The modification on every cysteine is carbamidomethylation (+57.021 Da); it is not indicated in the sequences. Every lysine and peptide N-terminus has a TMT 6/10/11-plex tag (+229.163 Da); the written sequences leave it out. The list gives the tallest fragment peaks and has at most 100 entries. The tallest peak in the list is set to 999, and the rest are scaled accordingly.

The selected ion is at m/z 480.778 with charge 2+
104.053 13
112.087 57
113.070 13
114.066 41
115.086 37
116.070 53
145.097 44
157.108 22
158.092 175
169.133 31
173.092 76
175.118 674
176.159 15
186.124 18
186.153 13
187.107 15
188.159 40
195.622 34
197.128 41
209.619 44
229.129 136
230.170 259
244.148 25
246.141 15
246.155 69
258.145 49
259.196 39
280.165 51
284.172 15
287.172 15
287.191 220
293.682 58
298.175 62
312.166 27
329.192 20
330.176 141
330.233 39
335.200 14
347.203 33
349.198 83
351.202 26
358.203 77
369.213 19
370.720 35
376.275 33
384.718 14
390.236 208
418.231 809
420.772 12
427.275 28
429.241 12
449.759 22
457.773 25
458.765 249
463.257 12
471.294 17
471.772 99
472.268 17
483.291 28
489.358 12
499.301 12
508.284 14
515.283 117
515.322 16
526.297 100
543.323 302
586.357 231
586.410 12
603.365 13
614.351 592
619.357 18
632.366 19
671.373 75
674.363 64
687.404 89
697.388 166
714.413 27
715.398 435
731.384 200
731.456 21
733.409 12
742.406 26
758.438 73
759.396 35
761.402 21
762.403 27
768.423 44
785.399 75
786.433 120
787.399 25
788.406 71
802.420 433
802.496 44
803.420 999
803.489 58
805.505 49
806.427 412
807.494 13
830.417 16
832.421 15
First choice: GMPVTAR
Est. probability: 0.99
Modifications: only the fixed ones | Bond coverage: 6 of 6 | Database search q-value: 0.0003 | From protein: Peroxiredoxin-6 (PRDX6, A0ABI7WE97) | Organism: Felis catus | Precursor neutral mass: 959.541 Da | Order not shown by the fragments: none
Annotation:
104.05  imm M
112.09  imm R-NH3
145.10  int(TA-CO)
157.11  y1-H2O
158.09  y1-NH3
169.13  int(PV-CO)
173.09  int(TA)
175.12  y1
197.13  int(PV)
229.13  y2-NH3
230.17  whole tag
246.16  y2
259.20  a1
280.17  int(PVT-H2O)
287.19  b1
298.18  int(PVT)
329.19  y3-H2O
330.18  y3-NH3
347.20  y3
369.21  int(PVTA)
390.24  a2
418.23  b2
429.24  y4-NH3
471.77  prec-H2O²⁺
472.27  prec-NH3²⁺
515.28  b3
526.30  y5-NH3
543.32  y5
586.36  a4
614.35  b4
674.36  y6
687.40  a5
697.39  b5-H2O
715.40  b5
758.44  a6
768.42  b6-H2O
786.43  b6

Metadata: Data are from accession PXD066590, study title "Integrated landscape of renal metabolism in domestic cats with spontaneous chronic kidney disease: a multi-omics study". The sample is from Felis catus. Experimental condition: material: kidney cortex. Proteolytic enzyme: trypsin. Acquisition instrument: Orbitrap Fusion Lumos.